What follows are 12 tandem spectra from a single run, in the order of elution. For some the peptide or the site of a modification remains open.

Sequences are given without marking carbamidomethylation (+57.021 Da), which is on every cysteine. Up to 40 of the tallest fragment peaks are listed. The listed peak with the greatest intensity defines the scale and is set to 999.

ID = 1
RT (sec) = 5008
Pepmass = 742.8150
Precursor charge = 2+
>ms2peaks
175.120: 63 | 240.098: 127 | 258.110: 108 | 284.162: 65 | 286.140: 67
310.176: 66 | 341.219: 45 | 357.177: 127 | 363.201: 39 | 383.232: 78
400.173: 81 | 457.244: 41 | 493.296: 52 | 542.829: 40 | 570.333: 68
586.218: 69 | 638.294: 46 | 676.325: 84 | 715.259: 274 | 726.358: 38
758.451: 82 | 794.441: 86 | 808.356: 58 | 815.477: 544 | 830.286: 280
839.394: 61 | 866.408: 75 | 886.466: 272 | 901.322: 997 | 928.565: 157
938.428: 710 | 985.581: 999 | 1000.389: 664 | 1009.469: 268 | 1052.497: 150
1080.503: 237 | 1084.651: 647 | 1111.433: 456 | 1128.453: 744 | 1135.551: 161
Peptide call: not identified
Neutral mass: 1483.615 Da

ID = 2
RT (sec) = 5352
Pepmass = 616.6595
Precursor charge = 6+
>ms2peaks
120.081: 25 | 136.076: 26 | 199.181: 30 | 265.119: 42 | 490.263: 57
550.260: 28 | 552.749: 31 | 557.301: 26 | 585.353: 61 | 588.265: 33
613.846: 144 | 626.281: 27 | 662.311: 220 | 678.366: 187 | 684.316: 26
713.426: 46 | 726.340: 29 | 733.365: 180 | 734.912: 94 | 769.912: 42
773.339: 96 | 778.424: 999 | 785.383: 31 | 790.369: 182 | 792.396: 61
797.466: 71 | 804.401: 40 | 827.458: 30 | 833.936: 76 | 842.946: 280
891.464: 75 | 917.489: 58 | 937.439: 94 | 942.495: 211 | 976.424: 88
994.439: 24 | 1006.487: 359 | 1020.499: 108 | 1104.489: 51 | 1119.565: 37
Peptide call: unassigned
Neutral mass: 3693.913 Da

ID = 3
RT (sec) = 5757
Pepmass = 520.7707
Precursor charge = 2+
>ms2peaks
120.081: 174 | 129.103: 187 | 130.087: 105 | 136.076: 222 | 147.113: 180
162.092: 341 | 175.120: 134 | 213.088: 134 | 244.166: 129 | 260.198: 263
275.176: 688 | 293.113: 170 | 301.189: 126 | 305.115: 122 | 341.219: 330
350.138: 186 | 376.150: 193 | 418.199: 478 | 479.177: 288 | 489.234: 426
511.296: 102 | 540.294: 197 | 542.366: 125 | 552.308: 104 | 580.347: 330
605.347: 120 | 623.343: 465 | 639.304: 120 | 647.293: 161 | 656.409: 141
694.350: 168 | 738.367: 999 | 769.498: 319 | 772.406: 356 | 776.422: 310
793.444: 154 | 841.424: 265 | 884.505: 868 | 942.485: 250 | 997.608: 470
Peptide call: unassigned
Neutral mass: 1039.527 Da

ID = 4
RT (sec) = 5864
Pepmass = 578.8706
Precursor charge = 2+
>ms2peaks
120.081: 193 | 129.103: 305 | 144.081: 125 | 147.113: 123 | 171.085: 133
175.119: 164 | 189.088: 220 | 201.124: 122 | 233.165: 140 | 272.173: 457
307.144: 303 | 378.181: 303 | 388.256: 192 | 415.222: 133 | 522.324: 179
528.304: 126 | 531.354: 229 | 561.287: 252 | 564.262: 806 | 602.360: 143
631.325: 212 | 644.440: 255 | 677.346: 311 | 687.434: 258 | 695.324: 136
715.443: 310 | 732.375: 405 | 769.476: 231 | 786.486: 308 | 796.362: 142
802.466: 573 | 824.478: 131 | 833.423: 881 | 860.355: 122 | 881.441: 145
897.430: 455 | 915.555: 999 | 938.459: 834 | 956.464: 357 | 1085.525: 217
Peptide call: LKLDSLVIQK
Estimated probability: 0.90
Mods: none | Bonds covered: 6 of 9 | Protein's organism: Toxoplasma gondii | Neutral mass: 1155.727 Da | Residues the ladder does not order: S5-V7, I8-Q9
Fragment ions: 129.103 = y1-H2O; 147.113 = y1; 388.256 = y3; 522.324 = y9 2+; 687.434 = y6; 769.476 = b7; 802.466 = y7; 915.555 = y8
Further peaks fit a co-eluting peptide: SEGGFIWACK, 2+, precursor 577.77. Ions: 307.144 = y2; 378.181 = y3; 564.262 = y4; 677.346 = y5; 938.459 = y8

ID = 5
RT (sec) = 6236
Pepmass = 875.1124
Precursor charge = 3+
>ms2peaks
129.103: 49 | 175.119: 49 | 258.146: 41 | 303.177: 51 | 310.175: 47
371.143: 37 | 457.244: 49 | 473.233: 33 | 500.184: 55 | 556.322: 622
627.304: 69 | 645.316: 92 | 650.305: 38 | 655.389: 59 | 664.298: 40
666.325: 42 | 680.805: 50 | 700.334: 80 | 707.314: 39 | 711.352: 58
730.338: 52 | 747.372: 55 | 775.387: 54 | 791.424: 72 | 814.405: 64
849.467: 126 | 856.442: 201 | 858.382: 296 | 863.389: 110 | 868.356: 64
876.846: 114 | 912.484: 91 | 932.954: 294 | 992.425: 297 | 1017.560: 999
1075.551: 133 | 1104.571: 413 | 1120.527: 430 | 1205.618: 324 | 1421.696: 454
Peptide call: not identified
Neutral mass: 2622.315 Da

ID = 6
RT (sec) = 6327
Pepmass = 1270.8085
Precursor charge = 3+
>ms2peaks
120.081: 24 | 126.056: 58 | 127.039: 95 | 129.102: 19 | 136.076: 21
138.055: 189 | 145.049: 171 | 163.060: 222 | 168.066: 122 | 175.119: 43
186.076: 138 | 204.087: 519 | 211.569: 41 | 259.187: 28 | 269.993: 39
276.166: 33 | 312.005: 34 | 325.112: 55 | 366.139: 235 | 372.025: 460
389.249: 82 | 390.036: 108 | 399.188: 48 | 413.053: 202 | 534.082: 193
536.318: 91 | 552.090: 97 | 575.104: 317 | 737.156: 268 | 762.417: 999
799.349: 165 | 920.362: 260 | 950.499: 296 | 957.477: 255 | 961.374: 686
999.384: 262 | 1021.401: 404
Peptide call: unidentified
Neutral mass: 3809.404 Da

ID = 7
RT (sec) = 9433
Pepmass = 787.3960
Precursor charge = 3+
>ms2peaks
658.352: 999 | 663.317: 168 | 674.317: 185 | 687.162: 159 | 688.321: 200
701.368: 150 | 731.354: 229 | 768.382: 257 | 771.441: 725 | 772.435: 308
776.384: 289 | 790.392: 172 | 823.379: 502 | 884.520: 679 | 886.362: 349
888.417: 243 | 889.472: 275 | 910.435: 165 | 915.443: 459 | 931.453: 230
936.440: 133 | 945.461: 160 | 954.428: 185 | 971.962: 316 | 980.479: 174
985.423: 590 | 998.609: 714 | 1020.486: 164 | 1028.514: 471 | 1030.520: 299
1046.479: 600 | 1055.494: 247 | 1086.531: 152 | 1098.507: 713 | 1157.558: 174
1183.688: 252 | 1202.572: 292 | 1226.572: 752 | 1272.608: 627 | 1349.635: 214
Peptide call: unassigned
Neutral mass: 2359.166 Da

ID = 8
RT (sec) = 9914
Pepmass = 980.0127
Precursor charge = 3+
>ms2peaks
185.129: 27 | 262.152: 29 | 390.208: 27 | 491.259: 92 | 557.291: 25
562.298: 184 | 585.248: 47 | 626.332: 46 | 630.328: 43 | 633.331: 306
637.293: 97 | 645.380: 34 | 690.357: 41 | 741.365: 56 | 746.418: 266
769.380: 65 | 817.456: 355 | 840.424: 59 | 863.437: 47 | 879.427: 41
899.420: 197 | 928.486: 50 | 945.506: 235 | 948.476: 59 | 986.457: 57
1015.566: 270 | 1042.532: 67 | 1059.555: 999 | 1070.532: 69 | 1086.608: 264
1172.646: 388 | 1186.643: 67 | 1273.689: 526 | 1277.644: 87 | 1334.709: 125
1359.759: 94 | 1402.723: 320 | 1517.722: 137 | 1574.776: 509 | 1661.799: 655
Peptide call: unassigned
Neutral mass: 2937.016 Da
Some peaks fit a peptide that may have been co-isolated: ALLSGDETLNQALAATQSR, 2+, precursor 980.01. Ions: 185.129 = b2; 262.152 = y2; 390.208 = y3; 491.259 = y4; 557.291 = b6; 562.298 = y5; 633.331 = y6; 746.418 = y7; 817.456 = y8; 945.506 = y9; 1059.555 = y10; 1172.646 = y11; 1273.689 = y12; 1402.723 = y13; 1574.776 = y15; 1661.799 = y16

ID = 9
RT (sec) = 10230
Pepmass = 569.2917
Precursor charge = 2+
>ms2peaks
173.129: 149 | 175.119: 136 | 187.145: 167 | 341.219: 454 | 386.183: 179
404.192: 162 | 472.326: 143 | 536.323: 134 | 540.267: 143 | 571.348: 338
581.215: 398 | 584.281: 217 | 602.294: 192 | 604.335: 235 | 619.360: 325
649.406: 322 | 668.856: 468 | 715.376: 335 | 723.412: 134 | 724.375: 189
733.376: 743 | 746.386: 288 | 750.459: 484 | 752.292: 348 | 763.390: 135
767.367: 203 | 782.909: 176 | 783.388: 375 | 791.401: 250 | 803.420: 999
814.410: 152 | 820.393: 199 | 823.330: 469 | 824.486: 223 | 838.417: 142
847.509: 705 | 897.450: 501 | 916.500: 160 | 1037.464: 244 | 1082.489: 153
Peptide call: unassigned
Neutral mass: 1136.569 Da

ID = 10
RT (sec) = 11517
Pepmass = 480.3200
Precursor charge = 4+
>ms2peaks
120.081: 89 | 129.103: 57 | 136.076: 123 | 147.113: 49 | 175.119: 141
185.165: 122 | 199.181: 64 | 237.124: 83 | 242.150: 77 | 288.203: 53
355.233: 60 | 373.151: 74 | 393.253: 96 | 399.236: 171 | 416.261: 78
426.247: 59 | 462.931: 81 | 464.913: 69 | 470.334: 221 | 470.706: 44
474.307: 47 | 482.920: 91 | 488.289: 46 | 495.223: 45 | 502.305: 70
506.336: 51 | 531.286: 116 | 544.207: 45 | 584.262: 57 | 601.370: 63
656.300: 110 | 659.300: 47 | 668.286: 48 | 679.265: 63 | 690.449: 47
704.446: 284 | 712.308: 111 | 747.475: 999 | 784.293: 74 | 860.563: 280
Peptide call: unassigned
Neutral mass: 1917.251 Da

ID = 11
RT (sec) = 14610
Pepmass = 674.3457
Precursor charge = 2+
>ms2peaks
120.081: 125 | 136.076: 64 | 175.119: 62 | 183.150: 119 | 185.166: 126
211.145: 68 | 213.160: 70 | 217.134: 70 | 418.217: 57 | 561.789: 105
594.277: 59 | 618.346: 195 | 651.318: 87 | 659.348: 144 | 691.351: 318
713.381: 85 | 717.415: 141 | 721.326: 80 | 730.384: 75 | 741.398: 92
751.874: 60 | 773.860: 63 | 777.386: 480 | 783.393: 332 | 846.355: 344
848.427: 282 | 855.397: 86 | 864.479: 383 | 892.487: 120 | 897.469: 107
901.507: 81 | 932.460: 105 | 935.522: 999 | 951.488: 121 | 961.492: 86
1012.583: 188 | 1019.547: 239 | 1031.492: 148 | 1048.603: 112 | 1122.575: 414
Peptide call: unknown
Neutral mass: 1346.677 Da
Some peaks fit a peptide that may have been co-isolated: EAPIAFVAELASK, 2+, precursor 673.37. Ions: 618.346 = y6; 717.415 = y7; 864.479 = y8; 935.522 = y9; 1048.603 = y10

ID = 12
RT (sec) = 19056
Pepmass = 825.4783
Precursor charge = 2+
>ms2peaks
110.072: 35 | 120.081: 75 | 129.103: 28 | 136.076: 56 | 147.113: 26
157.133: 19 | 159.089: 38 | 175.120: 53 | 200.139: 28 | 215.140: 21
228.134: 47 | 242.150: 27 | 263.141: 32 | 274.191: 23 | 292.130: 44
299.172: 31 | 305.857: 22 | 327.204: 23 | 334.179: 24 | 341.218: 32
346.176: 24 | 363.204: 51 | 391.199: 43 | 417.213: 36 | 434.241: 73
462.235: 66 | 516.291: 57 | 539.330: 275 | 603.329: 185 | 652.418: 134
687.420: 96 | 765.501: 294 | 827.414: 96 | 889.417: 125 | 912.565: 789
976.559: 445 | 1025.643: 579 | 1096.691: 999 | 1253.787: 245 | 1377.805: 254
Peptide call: VYAGVAIFLIPALM(+15.99)R
Estimated probability: 0.50
Neutral mass: 1648.942 Da
Fragment ions: 120.081 = Imm-F; 136.076 = Imm-Y; 175.120 = y1; 263.141 = b2; 334.179 = b3; 363.204 = a4; 391.199 = b4; 539.330 = y5-CH4SO; 603.329 = y5; 652.418 = y6-CH4SO; 765.501 = y7-CH4SO; 912.565 = y8-CH4SO; 976.559 = y8; 1096.691 = y10-CH4SO

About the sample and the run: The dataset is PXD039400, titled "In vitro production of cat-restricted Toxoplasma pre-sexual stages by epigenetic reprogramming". The study's record names Homo sapiens and Toxoplasma gondii RH. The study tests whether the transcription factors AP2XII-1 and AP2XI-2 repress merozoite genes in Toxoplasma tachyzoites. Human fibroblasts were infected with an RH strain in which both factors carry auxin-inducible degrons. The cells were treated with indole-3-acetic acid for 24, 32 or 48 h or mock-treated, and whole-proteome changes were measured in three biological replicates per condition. Sample details: strain: RH AP2XII-1 mAID / AP2XI-2 mAID; material: infected human foreskin fibroblast cells; genotype: AP2XII-1 and AP2XI-2 conditional double knockdown (auxin-inducible degron); treatment: indole-3-acetic acid (AP2 depletion); time: 48 h; medium: DMEM with 10% fetal bovine serum. The protein sample was treated with trypsin for digestion. The mass spectrometer used for acquisition was Q Exactive HF.